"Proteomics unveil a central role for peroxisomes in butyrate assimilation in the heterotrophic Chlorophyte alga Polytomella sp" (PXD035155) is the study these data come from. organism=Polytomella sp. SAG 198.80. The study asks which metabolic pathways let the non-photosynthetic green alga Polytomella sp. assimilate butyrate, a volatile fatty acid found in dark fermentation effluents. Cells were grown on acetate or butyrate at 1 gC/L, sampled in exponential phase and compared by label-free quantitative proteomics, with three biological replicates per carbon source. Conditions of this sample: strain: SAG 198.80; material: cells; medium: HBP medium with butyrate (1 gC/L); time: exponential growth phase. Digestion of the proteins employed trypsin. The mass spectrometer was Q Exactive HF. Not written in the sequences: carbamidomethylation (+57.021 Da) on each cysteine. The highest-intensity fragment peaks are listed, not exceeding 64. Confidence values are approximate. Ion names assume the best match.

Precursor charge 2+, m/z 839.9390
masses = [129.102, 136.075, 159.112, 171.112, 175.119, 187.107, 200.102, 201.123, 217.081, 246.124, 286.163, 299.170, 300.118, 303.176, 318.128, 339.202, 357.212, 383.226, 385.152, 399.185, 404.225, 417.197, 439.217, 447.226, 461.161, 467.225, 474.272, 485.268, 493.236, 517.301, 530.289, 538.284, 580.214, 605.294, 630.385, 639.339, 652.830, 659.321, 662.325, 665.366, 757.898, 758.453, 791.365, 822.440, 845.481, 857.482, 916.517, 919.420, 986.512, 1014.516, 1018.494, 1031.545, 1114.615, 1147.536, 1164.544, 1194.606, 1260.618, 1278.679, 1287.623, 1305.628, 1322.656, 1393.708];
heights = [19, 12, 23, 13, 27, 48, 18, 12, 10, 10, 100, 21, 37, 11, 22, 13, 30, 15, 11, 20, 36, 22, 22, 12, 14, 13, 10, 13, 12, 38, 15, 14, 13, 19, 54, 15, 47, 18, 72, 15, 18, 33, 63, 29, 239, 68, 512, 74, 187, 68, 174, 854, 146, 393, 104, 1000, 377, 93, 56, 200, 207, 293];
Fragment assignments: y1+ at 175.119 | y2+ at 303.176 | y3+ at 404.225 | y4+ at 517.301 | y5+ at 630.385 | y6+ at 758.453 | y7+ at 845.481 | y8+ at 916.517 | y9+ at 1031.545 | y10+ at 1194.606 | y11+ at 1322.656 | y12+ at 1393.708 | b2+ at 187.107 | b4+ at 357.212 | b5+ at 485.268 | y9-NH3+ at 1014.516 | y11-NH3+ at 1305.628 | y11-H2O++ at 652.830 | b4-H2O+ at 339.202 | a2+ at 159.112 | VA internal at 171.112 | AQ internal at 200.102 | VAQ internal at 299.170 | imm. Y at 136.075
Sequence: SVVAQYN(deam)ASQLLTQR - high
Modified residues: deamidation on N7; Theoretical neutral mass: 1677.8686 Da; Mass error: -3.1 ppm; Matched intensity: 62%; Bonds covered: 13 of 14; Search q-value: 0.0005